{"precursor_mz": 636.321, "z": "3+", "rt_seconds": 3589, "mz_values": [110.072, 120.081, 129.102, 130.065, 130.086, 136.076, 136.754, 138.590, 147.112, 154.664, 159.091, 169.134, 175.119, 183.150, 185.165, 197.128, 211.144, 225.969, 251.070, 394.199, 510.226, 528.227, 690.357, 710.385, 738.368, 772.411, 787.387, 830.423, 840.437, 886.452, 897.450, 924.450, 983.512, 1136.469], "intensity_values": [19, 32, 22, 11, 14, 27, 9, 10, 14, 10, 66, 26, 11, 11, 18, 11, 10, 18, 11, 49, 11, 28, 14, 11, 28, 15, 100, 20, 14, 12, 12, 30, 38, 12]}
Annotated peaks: 159.091: imm(W), 169.134: internal PV-CO, 175.119: y1, 183.150: a2, 197.128: internal PV, 211.144: b2, 394.199: y6^2, 510.226: b5-H2O, 528.227: b5, 690.357: y11^2, 738.368: b7, 787.387: y6, 886.452: y7, 924.450: b8, 983.512: y8
Possible identities: {"PIDSDPLWPVPQNC[Carbamidomethyl]LR": "fairly high, 90%"}
Chemical formula: C85H131N23O25S
Calculated monoisotopic mass: 1905.9407 Da
Cleavages seen: 7 of 15
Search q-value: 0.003
Order not shown by the fragments: P1-I2, D3-D5, P6-L7, P11-L15

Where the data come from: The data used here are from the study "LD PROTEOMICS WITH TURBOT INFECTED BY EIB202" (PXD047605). Sample species: Scophthalmus maximus. Recorded for this sample: material: liver lipid droplets; time: 48 hours post-injection; treatment: PBS injection (control). The sample was digested using trypsin. The peptide ions were fragmented by HCD; the mass spectrometer was Q Exactive HF.